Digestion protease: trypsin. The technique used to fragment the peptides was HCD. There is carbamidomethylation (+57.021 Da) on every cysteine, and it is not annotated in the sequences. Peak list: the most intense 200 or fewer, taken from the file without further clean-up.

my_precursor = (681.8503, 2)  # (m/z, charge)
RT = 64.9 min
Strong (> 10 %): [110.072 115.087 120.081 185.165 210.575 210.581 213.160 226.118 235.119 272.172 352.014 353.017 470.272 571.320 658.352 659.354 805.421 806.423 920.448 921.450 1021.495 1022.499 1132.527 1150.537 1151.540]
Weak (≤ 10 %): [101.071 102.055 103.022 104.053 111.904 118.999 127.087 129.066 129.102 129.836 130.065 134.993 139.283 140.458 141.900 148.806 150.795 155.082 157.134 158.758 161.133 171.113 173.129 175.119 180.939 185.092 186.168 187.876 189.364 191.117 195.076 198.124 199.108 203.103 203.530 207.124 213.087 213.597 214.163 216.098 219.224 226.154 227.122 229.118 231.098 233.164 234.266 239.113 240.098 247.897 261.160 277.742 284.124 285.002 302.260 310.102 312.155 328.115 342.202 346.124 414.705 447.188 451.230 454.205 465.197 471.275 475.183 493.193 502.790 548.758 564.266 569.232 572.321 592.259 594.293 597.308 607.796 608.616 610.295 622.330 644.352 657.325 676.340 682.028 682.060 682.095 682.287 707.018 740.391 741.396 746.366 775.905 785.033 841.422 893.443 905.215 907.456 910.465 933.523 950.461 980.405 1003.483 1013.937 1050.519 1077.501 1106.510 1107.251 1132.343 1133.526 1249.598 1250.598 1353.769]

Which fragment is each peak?
102.055: imm(E)
120.081: imm(F)
171.113: int TP-CO
175.119: y1
185.165: a2
186.168: a2+i
199.108: int TP
203.103: int ET-CO
213.087: int ET-H2O
213.160: b2
214.163: b2+i
229.118: int VE
231.098: int ET
272.172: y2
328.115: int ETD-H2O
342.202: b3
346.124: int ETD
470.272: y4
471.275: y4+i
493.193: int ETDF
571.320: y5
572.321: y5+i
658.352: y6
659.354: y6+i
805.421: y7
806.423: y7+i
920.448: y8
921.450: y8+i
1003.483: y9-H2O
1021.495: y9
1022.499: y9+i
1132.527: y10-H2O
1133.526: y10-H2O+i
1150.537: y10
1151.540: y10+i
1249.598: y11
1250.598: y11+i

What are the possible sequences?
LVETDFSTPTPR (prob. 99%)

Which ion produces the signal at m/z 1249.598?
Assignment for m/z 1249.598: y11, i.e. the last 11 residues (VETDFSTPTPR), charge 1+.

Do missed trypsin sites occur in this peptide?
It has none.